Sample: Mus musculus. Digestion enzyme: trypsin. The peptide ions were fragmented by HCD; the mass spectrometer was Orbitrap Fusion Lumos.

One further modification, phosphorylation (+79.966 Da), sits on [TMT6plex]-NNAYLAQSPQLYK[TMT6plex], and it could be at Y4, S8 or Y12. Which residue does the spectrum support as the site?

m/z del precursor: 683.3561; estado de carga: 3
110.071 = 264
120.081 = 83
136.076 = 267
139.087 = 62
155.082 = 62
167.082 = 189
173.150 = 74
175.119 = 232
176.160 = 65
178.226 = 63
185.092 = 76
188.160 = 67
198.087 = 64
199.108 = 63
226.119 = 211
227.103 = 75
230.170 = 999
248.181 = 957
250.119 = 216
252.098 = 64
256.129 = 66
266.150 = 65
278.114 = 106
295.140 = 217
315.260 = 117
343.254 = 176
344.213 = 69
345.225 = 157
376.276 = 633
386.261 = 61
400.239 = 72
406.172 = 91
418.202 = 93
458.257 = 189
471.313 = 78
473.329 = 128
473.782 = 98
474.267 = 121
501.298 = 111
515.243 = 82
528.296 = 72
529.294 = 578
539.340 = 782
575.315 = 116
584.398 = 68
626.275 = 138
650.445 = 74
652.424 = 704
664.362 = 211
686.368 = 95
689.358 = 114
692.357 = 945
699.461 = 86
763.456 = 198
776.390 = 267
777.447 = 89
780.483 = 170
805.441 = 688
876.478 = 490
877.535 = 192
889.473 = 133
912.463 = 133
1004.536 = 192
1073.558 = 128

The signal assigned to b(4) at 692.357, b(5) at 805.441 and b(6) at 876.478 is compatible with S8 and not with Y4. The ion evidence from y(2) at 539.340, y(3) at 652.424 and y(5) at 877.535 matches a modified S8 and not a modification on Y12. Modification site S8, peptide [TMT6plex]-NNAYLAQS[Phospho]PQLYK[TMT6plex].

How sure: near certain
Peak assignments: Y immonium (136.076), internal-PQ (226.119), intact tag (230.170), b(1) (344.213), y(1) (376.276), b(2) (458.257), y(6)-H3PO4^2 (473.782), a(3) (501.298), b(3) (529.294), y(2) (539.340), y(3) (652.424), a(4) (664.362), b(4) (692.357), y(4)-NH3 (763.456), a(5) (777.447), y(4) (780.483), b(5) (805.441), b(6) (876.478), y(5) (877.535), b(7) (1004.536), b(8)-H3PO4 (1073.558)